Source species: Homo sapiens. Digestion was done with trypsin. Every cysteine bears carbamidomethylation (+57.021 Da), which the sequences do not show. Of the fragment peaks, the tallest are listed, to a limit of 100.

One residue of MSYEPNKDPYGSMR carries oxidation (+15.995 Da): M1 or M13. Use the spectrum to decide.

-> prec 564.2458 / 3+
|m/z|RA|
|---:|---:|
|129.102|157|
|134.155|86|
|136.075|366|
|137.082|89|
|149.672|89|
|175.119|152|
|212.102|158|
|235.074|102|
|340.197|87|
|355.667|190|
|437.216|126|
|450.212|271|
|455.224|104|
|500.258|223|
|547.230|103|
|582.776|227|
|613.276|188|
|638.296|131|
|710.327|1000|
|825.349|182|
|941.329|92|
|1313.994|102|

The peptide is M[+15.9949]SYEPNKDPYGSMR, with the modification on M1. M1 fits y4 at 450.212, y10^2+ at 582.776 and y6 at 710.327; the alternative, M13, fails to.

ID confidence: very high
Labelled peaks: 175.12 (y1), 450.21 (y4), 613.28 (y5), 710.33 (y6), 355.67 (y6^2+), 825.35 (y7), 582.78 (y10^2+), 235.07 (b2), 638.30 (y11-H2O^2+), 212.10 (internal PN), 340.20 (internal PNK), 455.22 (internal PNKD), 136.08 (immonium Y)